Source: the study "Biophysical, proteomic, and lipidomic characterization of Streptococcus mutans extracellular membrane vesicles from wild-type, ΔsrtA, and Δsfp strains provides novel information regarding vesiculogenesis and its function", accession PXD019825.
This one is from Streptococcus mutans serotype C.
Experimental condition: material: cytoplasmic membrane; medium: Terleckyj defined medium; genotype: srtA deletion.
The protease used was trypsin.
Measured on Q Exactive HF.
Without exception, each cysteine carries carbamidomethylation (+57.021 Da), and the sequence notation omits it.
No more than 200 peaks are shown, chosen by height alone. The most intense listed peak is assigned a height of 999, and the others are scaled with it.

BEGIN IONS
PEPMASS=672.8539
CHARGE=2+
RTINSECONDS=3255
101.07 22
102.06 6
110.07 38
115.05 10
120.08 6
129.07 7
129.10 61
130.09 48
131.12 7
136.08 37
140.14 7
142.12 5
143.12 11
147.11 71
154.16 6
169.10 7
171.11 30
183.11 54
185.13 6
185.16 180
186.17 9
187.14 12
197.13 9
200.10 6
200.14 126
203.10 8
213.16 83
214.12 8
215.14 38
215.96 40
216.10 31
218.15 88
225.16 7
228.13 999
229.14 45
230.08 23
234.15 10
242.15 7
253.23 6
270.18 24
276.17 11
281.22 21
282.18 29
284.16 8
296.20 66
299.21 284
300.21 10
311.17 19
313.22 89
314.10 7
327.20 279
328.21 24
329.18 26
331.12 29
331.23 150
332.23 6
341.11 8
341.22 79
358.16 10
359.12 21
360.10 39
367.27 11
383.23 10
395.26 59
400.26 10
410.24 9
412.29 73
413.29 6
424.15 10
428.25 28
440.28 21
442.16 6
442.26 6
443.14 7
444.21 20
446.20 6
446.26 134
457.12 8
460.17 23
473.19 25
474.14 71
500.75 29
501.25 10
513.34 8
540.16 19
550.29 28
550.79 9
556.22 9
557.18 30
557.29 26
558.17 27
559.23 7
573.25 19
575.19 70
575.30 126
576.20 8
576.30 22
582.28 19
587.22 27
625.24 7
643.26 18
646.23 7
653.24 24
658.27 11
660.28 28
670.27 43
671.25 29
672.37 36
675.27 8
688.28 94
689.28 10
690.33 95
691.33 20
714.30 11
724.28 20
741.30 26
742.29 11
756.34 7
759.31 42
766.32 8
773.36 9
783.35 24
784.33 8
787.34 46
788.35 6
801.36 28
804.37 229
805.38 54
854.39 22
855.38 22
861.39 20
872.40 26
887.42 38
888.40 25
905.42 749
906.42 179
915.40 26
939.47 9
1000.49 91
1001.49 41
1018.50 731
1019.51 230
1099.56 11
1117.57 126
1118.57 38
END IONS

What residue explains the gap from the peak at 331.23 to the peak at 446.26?
The separation is 115.03, consistent with aspartate (D) at residue mass 115.03.

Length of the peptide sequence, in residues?
The peptide is 13 residues long.

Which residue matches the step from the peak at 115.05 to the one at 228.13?
Observed difference: 113.08. Matching residue: leucine or isoleucine (L/I). Residue mass: 113.08.

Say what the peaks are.
102.06 E immonium, 115.05 b(2), 129.10 y(1)-H2O, 130.09 y(1)-NH3, 143.12 internal GL-CO, 147.11 y(1), 171.11 internal GL, 185.13 internal LA, 185.16 internal LV-CO, 186.17 internal LV-CO 13C, 187.14 internal LT-CO, 197.13 internal LT-H2O, 200.14 a(3), 213.16 internal LV, 215.14 internal LT, 216.10 internal TN, 218.15 y(2), 228.13 b(3), 229.14 b(3) 13C, 230.08 internal ND, 270.18 internal GLV, 299.21 a(4), 300.21 a(4) 13C, 311.17 internal LTN-H2O, 313.22 y(3)-H2O, 327.20 b(4), 328.21 b(4) 13C, 329.18 internal LTN, 331.12 internal TND, 331.23 y(3), 332.23 y(3) 13C, 341.11 internal NDE-H2O, 358.16 internal EDL, 359.12 internal NDE, 360.10 internal DED, 412.29 a(5), 413.29 a(5) 13C, 428.25 y(4)-H2O, 440.28 b(5), 444.21 y(8)-H2O^2, 446.26 y(4), 460.17 internal TNDE, 473.19 internal DEDL, 474.14 internal NDED, 500.75 y(9)-H2O^2, 501.25 y(9)-H2O^2 13C, 550.29 y(10)-H2O^2, 550.79 y(10)-H2O^2 13C, 557.29 y(5)-H2O, 575.30 y(5), 576.30 y(5) 13C, 690.33 y(6), 691.33 y(6) 13C, 787.34 y(7)-NH3, 788.35 y(7)-NH3 13C, 804.37 y(7), 805.38 y(7) 13C, 887.42 y(8)-H2O, 888.40 y(8)-NH3, 905.42 y(8), 906.42 y(8) 13C, 1000.49 y(9)-H2O, 1018.50 y(9), 1019.51 y(9) 13C, 1099.56 y(10)-H2O, 1117.57 y(10), 1118.57 y(10) 13C

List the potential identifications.
GGLVLTNDEDLAK (prob. 99%)

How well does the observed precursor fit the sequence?
The computed m/z is 672.8539; the error is therefore 0.0 ppm.